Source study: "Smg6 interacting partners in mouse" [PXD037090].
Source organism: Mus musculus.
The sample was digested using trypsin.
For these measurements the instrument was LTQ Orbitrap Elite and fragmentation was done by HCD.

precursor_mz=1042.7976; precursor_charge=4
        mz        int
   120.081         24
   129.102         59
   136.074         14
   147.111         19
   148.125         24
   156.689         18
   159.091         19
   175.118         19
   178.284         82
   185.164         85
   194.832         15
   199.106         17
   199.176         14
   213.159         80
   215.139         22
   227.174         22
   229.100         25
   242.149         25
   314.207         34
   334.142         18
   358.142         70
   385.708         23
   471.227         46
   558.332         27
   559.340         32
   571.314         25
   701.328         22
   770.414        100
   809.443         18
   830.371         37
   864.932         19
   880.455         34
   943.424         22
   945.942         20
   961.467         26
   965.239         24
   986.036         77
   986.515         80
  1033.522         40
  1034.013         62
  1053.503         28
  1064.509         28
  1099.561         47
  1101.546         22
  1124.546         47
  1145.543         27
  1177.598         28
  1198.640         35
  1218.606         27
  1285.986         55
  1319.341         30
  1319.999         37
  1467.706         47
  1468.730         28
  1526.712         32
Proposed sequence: VLTPTQVMNRPSSISWDGLDPGKLYTLVLTDPDAPSRK [toss-up]
Interpreted peaks: y7 = 770.414 | a2 = 185.164 | b2 = 213.159 | y18^2+ = 986.036 | y1-H2O = 129.102 | y10 = 1099.561 | b19-NH3^2+ = 1033.522 | y11 = 1198.640 | b3 = 314.207 | y36^3+ = 1319.341 | y22-NH3^2+ = 1177.598 | y5 = 558.332 | y7^2+ = 385.708 | W immonium = 159.091 | y1 = 147.111 | Y immonium = 136.074